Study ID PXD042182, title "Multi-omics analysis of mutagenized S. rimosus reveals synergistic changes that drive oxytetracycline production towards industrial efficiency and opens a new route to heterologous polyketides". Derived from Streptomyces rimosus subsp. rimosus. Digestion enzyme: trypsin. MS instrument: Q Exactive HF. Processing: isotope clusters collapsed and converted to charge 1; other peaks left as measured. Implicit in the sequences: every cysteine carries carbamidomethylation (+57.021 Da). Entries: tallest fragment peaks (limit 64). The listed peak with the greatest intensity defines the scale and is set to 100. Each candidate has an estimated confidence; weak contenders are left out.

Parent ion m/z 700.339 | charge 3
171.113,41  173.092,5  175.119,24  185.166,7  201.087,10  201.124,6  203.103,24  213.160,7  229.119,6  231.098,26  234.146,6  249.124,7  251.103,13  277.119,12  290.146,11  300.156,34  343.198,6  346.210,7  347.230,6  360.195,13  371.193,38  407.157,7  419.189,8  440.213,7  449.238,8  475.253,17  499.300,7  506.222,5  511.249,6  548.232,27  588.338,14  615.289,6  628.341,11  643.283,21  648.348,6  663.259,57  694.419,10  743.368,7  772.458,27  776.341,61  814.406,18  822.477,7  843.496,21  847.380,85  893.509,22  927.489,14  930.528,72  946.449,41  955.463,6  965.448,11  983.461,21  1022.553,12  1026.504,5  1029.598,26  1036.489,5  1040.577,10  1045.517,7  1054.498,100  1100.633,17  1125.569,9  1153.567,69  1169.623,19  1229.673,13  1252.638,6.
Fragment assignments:
171.11	VA internal
175.12	y1
201.12	LD-CO internal
229.12	LD internal
251.10	a2
290.15	y2
300.16	ALD internal
407.16	b3
419.19	y3
506.22	b4
548.23	y4
615.29	a5
643.28	b5
663.26	y5
776.34	y6
847.38	y7
946.45	y8
955.46	a9
965.45	b9-H2O
983.46	b9
1026.50	a10
1036.49	b10-H2O
1045.52	y9
1054.50	b10
1125.57	a11
1153.57	b11
1252.64	b12
Proposed sequence: DYQVHPGSVAVVALDEEDR
Reliability: 99%
Elemental formula: C90H139N25O33
Theoretical neutral mass: 2097.9967 Da
Backbone bonds with an ion: 13 of 18
Stretches of unproven order: D1-Q3, P6-V9